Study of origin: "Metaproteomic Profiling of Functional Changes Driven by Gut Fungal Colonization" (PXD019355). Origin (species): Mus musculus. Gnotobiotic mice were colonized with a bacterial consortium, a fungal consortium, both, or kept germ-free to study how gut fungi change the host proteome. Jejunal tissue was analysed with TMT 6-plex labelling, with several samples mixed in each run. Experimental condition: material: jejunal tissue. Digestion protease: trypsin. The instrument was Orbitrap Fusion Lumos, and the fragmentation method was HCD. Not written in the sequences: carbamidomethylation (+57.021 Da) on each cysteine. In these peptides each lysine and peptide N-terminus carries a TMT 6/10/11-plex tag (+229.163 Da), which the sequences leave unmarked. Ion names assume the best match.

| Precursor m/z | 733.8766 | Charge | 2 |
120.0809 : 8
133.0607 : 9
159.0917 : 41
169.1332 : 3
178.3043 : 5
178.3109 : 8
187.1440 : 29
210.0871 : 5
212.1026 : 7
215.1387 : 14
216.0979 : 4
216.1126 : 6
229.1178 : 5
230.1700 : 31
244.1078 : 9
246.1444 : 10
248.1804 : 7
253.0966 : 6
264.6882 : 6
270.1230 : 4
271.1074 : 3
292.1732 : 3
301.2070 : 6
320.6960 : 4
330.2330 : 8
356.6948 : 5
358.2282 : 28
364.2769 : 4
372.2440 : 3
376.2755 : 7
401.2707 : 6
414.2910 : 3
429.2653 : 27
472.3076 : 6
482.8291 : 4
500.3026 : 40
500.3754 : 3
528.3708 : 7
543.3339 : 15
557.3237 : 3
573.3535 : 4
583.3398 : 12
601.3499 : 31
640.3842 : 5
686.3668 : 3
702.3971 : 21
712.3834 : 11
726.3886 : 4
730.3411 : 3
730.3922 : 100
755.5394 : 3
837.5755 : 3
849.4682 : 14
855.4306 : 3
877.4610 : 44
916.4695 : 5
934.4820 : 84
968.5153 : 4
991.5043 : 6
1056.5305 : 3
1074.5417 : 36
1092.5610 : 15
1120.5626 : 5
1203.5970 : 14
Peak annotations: imm(F) (120.08) | y_1 (133.06) | imm(W) (159.09) | internal-TL-CO (187.14) | internal-TL (215.14) | internal-GW-CO (216.11) | y_2-NH3 (229.12) | whole tag (230.17) | internal-GW (244.11) | y_2 (246.14) | a_1 (330.23) | b_1 (358.23) | a_2 (401.27) | b_2 (429.27) | a_3 (472.31) | b_3 (500.30) | a_4 (573.35) | b_4-H2O (583.34) | b_4 (601.35) | a_5 (702.40) | b_5-H2O (712.38) | b_5 (730.39) | a_6 (849.47) | b_6 (877.46) | b_7-H2O (916.47) | b_7 (934.48) | a_8 (1092.56) | b_8 (1120.56) | b_9-H2O (1203.60)
Peptide: QAATEFGWTLN
Match probability: 0.99
Monoisotopic mass: 1465.7404 Da; Precursor error: -1.2 ppm; Share of listed intensity explained: 76%; Cleavages seen: 10 of 10; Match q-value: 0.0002; Organism: Mus musculus; Observed mass: 1465.739 Da; Order not shown by the fragments: none